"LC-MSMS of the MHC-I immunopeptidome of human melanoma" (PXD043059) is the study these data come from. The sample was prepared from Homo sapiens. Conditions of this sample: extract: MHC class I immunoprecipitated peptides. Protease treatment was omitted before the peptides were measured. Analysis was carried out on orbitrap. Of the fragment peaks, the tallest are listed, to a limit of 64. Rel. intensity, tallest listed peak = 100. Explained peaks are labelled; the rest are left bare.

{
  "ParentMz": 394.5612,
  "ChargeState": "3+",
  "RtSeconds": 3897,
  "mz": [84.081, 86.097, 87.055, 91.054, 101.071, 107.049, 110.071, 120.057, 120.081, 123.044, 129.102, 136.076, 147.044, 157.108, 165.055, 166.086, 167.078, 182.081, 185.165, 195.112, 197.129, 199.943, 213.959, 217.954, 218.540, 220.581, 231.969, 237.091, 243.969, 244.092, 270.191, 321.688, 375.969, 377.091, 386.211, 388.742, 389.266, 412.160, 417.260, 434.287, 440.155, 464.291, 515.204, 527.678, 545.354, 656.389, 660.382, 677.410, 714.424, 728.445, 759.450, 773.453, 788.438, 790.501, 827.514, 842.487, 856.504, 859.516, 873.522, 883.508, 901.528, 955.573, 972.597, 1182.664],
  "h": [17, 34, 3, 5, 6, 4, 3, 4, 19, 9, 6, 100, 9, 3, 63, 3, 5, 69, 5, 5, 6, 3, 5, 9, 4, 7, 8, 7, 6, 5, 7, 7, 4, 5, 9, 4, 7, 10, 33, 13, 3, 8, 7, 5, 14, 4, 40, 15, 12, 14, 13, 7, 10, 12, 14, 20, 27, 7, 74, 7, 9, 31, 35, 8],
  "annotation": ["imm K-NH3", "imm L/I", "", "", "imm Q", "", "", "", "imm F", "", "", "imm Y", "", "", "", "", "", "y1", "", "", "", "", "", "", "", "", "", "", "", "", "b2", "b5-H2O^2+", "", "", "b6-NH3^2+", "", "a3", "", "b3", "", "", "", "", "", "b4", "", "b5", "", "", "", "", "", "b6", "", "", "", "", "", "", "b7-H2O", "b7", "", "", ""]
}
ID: RLFKDQLVY
Probability correct: 0.99
Competing matches: none found
Modified residues: none | Elemental formula: C56H88N14O14 | Calculated monoisotopic mass: 1180.6604 Da | Matched intensity: 42% | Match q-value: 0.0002 | Protein's organism: Homo sapiens | Neutral mass: 1180.662 Da